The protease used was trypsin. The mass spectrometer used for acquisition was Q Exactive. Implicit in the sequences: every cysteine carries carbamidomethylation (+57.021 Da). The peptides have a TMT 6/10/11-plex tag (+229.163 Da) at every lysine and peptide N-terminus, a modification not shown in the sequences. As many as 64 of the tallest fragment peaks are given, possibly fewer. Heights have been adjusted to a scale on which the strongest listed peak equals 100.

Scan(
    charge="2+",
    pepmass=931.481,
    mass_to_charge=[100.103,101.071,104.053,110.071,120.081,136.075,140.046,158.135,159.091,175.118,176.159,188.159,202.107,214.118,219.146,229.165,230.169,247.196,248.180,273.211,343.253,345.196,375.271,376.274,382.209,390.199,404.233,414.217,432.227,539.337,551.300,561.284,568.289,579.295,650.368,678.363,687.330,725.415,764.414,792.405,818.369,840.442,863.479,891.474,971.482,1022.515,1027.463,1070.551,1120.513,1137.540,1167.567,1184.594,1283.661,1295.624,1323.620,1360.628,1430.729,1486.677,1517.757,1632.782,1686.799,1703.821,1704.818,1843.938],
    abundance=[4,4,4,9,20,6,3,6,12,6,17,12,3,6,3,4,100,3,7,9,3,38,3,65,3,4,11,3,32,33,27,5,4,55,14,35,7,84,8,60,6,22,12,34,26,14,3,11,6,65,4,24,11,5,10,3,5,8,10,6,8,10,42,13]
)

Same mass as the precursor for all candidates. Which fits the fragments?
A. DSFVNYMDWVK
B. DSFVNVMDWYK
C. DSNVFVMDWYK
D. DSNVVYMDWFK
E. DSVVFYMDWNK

B; DSFVNVMDWYK. The matched b and y ions number 12 for A, 20 for B, 16 for C, 6 for D and 6 for E.

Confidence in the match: 0.99
Fragment assignments:
immonium M: 104.053
immonium F: 120.081
immonium Y: 136.075
immonium W: 159.091
int. VN: 214.118
intact tag: 230.169
b1+: 345.196
y1+: 376.274
a2+: 404.233
b2-H2O+: 414.217
b2+: 432.227
y2+: 539.337
a3+: 551.300
b3-H2O+: 561.284
b3+: 579.295
a4+: 650.368
b4+: 678.363
y3+: 725.415
a5+: 764.414
b5+: 792.405
y4+: 840.442
a6+: 863.479
b6+: 891.474
y5+: 971.482
b7+: 1022.515
y6+: 1070.551
b8-NH3+: 1120.513
b8+: 1137.540
y7-NH3+: 1167.567
y7+: 1184.594
y8+: 1283.661
a9+: 1295.624
b9+: 1323.620
y9+: 1430.729
b10+: 1486.677
y10+: 1517.757